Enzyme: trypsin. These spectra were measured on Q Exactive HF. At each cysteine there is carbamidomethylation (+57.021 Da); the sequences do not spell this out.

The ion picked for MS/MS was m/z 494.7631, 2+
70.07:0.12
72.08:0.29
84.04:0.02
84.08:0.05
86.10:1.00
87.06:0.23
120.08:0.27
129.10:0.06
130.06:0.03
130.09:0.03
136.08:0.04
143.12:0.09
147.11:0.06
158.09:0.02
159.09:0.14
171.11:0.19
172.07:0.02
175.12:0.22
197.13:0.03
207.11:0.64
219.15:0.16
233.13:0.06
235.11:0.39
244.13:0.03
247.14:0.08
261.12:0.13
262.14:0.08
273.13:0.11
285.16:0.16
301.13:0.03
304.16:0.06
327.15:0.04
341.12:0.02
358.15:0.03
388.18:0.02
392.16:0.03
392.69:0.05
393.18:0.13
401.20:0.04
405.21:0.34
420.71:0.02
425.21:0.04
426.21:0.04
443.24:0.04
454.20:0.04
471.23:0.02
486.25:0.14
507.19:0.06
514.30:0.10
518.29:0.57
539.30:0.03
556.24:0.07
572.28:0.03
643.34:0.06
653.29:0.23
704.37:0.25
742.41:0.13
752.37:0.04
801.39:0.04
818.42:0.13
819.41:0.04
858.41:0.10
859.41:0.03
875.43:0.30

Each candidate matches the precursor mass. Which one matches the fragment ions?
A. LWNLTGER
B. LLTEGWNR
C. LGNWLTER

The peptide is LGNWLTER (C). The number of matched b and y ions is 3 for A, 2 for B and 10 for C.

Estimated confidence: 0.99
Identified fragments: [(84.04, "immonium E-H2O"), (86.10, "immonium L/I"), (87.06, "immonium N"), (143.12, "a2+"), (158.09, "y1-NH3+"), (159.09, "immonium W"), (171.11, "b2+"), (172.07, "internal GN"), (175.12, "y1+"), (273.13, "internal NW-CO"), (285.16, "b3+"), (301.13, "internal NW"), (304.16, "y2+"), (358.15, "internal GNW"), (388.18, "y3-NH3+"), (401.20, "y6-NH3++"), (405.21, "y3+"), (443.24, "a4+"), (454.20, "b4-NH3+"), (471.23, "b4+"), (486.25, "prec-NH3++"), (518.29, "y4+"), (704.37, "y5+"), (801.39, "y6-NH3+"), (818.42, "y6+"), (858.41, "y7-NH3+"), (875.43, "y7+")]
Another precursor seems to contribute: SFVPYMDK/2 at m/z 493.74, with y1+ 147.11, b2+ 235.11, y2+ 262.14, y3+ 393.18, y4+ 556.24, y5+ 653.29, y6+ 752.37